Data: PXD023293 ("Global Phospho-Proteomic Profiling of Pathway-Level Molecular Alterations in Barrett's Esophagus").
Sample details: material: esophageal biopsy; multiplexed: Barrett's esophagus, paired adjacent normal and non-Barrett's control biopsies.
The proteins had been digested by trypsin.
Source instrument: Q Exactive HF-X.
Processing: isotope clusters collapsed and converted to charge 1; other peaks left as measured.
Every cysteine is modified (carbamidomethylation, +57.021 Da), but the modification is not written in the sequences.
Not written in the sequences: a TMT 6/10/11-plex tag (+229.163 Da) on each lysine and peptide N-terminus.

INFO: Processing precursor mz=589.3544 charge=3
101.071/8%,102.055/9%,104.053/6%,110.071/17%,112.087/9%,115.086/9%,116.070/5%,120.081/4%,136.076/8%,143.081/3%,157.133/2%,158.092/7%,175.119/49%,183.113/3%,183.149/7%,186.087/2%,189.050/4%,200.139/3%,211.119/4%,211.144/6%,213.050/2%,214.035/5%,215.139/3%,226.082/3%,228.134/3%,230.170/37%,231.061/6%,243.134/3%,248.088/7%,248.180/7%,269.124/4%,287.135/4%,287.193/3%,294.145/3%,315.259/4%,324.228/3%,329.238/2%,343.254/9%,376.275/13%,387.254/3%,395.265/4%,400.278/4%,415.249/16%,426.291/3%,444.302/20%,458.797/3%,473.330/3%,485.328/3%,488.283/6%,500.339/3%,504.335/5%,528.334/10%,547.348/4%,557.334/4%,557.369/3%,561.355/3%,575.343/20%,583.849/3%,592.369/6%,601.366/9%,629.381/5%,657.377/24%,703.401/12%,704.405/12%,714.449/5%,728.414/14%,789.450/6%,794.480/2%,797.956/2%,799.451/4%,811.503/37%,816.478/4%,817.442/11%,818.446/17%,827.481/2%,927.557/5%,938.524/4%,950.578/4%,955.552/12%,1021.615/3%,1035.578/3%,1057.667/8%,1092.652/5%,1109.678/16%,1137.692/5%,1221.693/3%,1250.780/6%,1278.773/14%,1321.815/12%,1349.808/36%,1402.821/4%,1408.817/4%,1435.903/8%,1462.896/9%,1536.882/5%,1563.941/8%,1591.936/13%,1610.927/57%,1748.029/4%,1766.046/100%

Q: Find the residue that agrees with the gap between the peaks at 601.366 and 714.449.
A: Spacing 113.083 -> leucine or isoleucine (L/I), residue mass 113.084.

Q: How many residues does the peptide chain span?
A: Length: 14 residues.

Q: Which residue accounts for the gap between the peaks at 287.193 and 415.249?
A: The gap equals 128.056 and corresponds to glutamine (Q), which has a residue mass of 128.059.

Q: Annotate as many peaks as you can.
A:
- imm Q, 101.071
- imm E, 102.055
- imm R-NH3, 112.087
- y1-NH3+, 158.092
- y1+, 175.119
- tag ion, 230.170
- y2-NH3+, 287.135
- b1+, 287.193
- internal PLL, 324.228
- a2+, 387.254
- internal PLLA, 395.265
- b2+, 415.249
- y4+, 488.283
- a3+, 500.339
- b3+, 528.334
- y5+, 601.366
- a4+, 629.381
- b4+, 657.377
- y6+, 714.449
- b5+, 728.414
- y7-NH3+, 794.480
- b6+, 799.451
- y7+, 811.503
- a7+, 927.557
- b7-NH3+, 938.524
- y8-NH3+, 950.578
- b7+, 955.552
- y9-NH3+, 1021.615
- b8-NH3+, 1035.578
- y10-NH3+, 1092.652
- y10+, 1109.678
- y11-NH3+, 1221.693
- a10+, 1250.780
- b10+, 1278.773
- a11+, 1321.815
- b11+, 1349.808
- b12+, 1462.896
- a13+, 1563.941
- b13+, 1591.936
- p+, 1766.046

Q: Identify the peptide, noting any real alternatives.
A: GQLEAARPLLALER (confident)

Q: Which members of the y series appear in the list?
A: y1, y4, y5, y6, y7 and y10.